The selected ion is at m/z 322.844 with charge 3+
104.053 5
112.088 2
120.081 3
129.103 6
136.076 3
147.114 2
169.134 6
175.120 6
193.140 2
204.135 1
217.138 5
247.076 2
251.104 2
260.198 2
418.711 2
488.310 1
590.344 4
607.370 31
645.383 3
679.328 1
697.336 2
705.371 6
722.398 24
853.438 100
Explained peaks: 175.120: y1 +R, 607.370: y4 +YIR, 722.398: y5 +D, 853.438: y6 +M, 590.344: y4-NH3, 705.371: y5-NH3, 418.711: y6-NH3²⁺, 217.138: a2, 247.076: MD internal, 104.053: imm. M, 112.088: imm. R-NH3, 136.076: imm. Y
First choice: IMDYIRR
Conf.: confident, 99%
Mods: none; Monoisotopic mass: 965.5117 Da; Explained intensity: 86%; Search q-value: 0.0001; From protein: 5'-3' exoribonuclease 2 (XRN2, Q9H0D6); Observed mass: 965.510 Da

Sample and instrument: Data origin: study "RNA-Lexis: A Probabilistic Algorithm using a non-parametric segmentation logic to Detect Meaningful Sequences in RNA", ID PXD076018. Sample organism: Homo sapiens. Digestion: trypsin. Spectra from Orbitrap Exploris 480. Fragment peaks have been charge-reduced to 1+ wherever their charge could be determined.